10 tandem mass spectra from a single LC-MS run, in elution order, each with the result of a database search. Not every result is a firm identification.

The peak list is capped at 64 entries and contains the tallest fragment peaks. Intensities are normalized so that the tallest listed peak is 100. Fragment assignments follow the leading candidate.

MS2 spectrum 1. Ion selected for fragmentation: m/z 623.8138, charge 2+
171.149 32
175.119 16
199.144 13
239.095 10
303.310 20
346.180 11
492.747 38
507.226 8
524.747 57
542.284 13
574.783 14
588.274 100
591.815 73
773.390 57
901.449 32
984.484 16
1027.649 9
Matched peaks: 175.119 [y1 +R], 588.274 [y5], 773.390 [y7 +GK], 901.449 [y8 +Q], 524.747 [y9^2 +M[Oxidation]], 199.144 [b2 +VV], 346.180 [b3 +M[Oxidation]], 984.484 [y9-64], 492.747 [y9-64^2], 171.149 [a2], 591.815 [parent-64^2]
Top hit: VVM[Oxidation]QGKPNSN[Deamidated]R 85% / VVM[Oxidation]QGKPN[Deamidated]SNR 10%
These differ only in where the modification sits.

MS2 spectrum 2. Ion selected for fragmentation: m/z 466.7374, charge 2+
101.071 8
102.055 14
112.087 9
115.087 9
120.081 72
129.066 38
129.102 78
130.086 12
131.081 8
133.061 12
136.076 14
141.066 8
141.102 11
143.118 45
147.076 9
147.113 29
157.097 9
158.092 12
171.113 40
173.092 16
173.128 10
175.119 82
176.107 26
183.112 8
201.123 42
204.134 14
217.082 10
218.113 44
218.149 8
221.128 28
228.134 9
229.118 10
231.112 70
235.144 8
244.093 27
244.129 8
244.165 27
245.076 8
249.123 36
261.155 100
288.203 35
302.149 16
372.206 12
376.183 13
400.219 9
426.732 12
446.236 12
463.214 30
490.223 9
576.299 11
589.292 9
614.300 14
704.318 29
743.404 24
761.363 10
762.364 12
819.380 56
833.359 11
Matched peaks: 147.113 [y1 +K], 261.155 [y2 +N], 376.183 [y3 +N[Deamidated]], 463.214 [y4 +S], 576.299 [y5 +L], 762.364 [y7 +GE], 819.380 [y8 +G], 171.113 [b2 +LG], 228.134 [b3 +G], 129.102 [y1-18], 130.086 [y1-17], 244.129 [y2-17], 143.118 [a2], 244.093 [int(GGE)], 102.055 [E immonium]
Top hit: LGGELSN[Deamidated]NK 95%

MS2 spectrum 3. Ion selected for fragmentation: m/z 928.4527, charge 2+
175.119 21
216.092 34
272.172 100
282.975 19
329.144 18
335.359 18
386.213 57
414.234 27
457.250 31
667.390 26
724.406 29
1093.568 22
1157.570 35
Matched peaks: 175.119 [y1 +R], 272.172 [y2 +P], 386.213 [y3 +N], 457.250 [y4 +A], 667.390 [y6 +PL], 724.406 [y7 +G], 1157.570 [y11], 329.144 [b4], 1093.568 [y11-64]
Top hit: VGN[Deamidated]GLEQGTQM[Oxidation]GPLANPR 85%

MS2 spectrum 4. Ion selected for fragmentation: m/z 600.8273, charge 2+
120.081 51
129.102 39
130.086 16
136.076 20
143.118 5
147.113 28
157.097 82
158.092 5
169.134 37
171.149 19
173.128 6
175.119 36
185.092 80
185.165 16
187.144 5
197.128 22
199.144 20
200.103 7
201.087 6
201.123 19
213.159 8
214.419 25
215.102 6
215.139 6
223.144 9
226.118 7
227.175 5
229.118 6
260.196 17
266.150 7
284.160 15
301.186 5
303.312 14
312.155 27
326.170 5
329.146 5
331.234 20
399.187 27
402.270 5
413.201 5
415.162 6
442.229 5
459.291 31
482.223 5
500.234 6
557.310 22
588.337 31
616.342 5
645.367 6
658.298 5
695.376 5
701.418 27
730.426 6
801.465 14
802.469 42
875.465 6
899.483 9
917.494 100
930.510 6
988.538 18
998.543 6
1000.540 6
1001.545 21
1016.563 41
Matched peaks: 147.113 [y1 +K], 260.196 [y2 +L], 331.234 [y3 +A], 402.270 [y4 +A], 459.291 [y5 +G], 588.337 [y6 +E], 701.418 [y7 +I], 802.469 [y8 +T], 917.494 [y9 +D], 1016.563 [y10 +V], 557.310 [y11^2 +P], 185.092 [b2 +SP], 284.160 [b3 +V], 399.187 [b4 +D], 500.234 [b5 +T], 129.102 [y1-18], 130.086 [y1-17], 899.483 [y9-18], 998.543 [y10-18], 266.150 [b3-18], 482.223 [b5-18], 157.097 [a2], 169.134 [int(PV-28)], 187.144 [int(TI-28)], 197.128 [int(PV)], 200.103 [int(GAA)], 215.102 [int(VD)], 215.139 [int(TI)], 312.155 [int(PVD)], 329.146 [int(EGAA)], 413.201 [int(PVDT)]
Top hit: SPVDTIEGAALK 99%
Cleavage: one end was not made by the enzyme

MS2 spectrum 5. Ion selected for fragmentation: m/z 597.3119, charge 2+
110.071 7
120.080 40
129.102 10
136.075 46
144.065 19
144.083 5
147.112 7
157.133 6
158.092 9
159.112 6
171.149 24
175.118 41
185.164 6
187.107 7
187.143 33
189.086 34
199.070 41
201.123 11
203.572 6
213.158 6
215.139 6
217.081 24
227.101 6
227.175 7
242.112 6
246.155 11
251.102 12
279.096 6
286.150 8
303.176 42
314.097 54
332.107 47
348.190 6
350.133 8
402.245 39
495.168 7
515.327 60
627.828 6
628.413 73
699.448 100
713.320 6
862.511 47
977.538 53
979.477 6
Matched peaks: 175.118 [y1 +R], 246.155 [y2 +A], 303.176 [y3 +G], 402.245 [y4 +V], 515.327 [y5 +L], 628.413 [y6 +L], 699.448 [y7 +A], 862.511 [y8 +Y], 977.538 [y9 +D], 217.081 [b2 +DT], 332.107 [b3 +D], 495.168 [b4 +Y], 158.092 [y1-17], 286.150 [y3-17], 199.070 [b2-18], 314.097 [b3-18], 189.086 [a2], 185.164 [int(LV-28)], 213.158 [int(LV)], 227.175 [int(LL)], 251.102 [int(DY-28)], 279.096 [int(DY)], 348.190 [int(YAL)], 350.133 [int(DYA)], 136.075 [Y immonium]
Top hit: DTDYALLVGAR 99%

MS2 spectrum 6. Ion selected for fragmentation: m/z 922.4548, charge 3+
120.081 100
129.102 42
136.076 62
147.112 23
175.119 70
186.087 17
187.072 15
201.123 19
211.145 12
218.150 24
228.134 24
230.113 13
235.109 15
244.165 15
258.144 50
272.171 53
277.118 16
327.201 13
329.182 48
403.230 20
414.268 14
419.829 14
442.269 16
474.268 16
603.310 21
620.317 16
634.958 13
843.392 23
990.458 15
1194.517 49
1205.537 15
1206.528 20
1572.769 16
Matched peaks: 147.112 [y1 +K], 218.150 [y2 +A], 403.230 [y4 +GQ], 474.268 [y5 +A], 603.310 [y6 +E], 1194.517 [y11], 258.144 [b3 +SGI], 329.182 [b4 +A], 442.269 [b5 +I], 129.102 [y1-18], 201.123 [y2-17], 414.268 [a5], 186.087 [int(GQ)], 228.134 [int(IGG)], 120.081 [F immonium]
Top hit: SGIAIGGIAGDQQAALFGQM[Oxidation]C[Carbamidomethyl]VEAGQAK selected as M+1 90%

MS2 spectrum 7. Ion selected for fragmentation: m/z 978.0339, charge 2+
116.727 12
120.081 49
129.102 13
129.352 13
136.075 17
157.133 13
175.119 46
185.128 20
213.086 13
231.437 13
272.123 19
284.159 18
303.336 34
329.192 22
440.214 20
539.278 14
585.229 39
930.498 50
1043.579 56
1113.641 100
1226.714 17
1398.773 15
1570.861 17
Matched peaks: 175.119 [y1 +R], 329.192 [y3 +PG], 1113.641 [y10], 1226.714 [y11 +L], 1398.773 [y13 +GD], 1570.861 [y15 +AT], 185.128 [b2 +AI], 539.278 [b6-18], 157.133 [a2], 272.123 [int(AEA)], 136.075 [Y immonium]
Top hit: AIAEATGDLPVVLYNVPGR 90%

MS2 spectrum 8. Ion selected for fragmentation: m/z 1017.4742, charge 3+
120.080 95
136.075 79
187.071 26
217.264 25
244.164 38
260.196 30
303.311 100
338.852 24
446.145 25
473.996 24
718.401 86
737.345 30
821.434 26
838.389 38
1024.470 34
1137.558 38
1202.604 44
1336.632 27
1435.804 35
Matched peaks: 737.345 [y6], 838.389 [y7 +T], 1024.470 [y8 +W], 1137.558 [y9 +L], 1336.632 [y12 +GAA], 187.071 [b2 +DA], 136.075 [Y immonium]
Top hit: DASSDPSSSTATGTATYLGAALWTSNEPYK selected as M+1 60%

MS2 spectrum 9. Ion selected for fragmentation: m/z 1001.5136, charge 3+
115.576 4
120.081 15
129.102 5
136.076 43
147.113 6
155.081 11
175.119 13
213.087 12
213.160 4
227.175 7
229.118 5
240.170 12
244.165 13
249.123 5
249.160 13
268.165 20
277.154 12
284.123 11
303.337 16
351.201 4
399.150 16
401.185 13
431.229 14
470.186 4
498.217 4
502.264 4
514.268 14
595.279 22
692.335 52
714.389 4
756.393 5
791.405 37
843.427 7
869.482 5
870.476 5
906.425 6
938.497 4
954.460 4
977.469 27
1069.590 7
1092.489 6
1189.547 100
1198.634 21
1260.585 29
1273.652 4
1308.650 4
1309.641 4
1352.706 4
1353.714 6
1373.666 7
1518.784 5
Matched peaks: 175.119 [y1 +R], 595.279 [y4 +EQY], 692.335 [y5 +P], 791.405 [y6 +V], 906.425 [y7 +D], 977.469 [y8 +A], 1092.489 [y9 +D], 1189.547 [y10 +P], 1260.585 [y11 +A], 1373.666 [y12 +I], 227.175 [b2 +IL], 756.393 [b7], 869.482 [b8 +L], 1069.590 [b10 +TV], 1198.634 [b11 +E], 1352.706 [b13 +PG], 155.081 [int(PG)], 213.087 [int(PD)], 213.160 [int(VL)], 229.118 [int(VE)], 249.160 [int(LY-28)], 268.165 [int(PGL)], 277.154 [int(LY)], 284.123 [int(EPG)], 399.150 [int(PDAD)], 401.185 [int(P[Oxidation]GMV)], 431.229 [int(PGLY)], 498.217 [int(PDADV)], 514.268 [int(P[Oxidation]GMVL)], 136.076 [Y immonium], 1353.714 [b13 13C]
Top hit: ILEP[Oxidation]GMVLTVEPGLYIAPDADVPEQYR selected as M+1 55% / ILEPGM[Oxidation]VLTVEPGLYIAPDADVPEQYR selected as M+1 40%
These differ only in where the modification sits.

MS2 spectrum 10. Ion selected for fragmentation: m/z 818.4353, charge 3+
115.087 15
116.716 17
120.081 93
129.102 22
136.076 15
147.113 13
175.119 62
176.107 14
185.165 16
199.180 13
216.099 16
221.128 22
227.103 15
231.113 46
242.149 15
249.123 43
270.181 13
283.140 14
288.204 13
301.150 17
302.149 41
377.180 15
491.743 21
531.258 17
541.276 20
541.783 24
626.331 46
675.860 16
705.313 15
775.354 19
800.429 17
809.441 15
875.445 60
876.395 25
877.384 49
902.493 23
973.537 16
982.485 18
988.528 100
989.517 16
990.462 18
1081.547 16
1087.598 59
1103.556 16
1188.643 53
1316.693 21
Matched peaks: 175.119 [y1 +R], 775.354 [y7], 876.395 [y8 +T], 982.485 [b10], 491.743 [b10^2], 1081.547 [b11 +V], 541.276 [b11^2], 626.331 [b13^2 +LG], 675.860 [b14^2 +V]
Top hit: DAVDKPDGLAVLGVLLTATC[Carbamidomethyl]PGNR selected as M+1 80% / DAVDKPDGLAVLGVLLTATC[Carbamidomethyl]PGN[Deamidated]R 10%
Either deamidation, or the instrument picked a heavier isotope.

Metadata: enzyme=trypsin. Instrument = Q Exactive HF.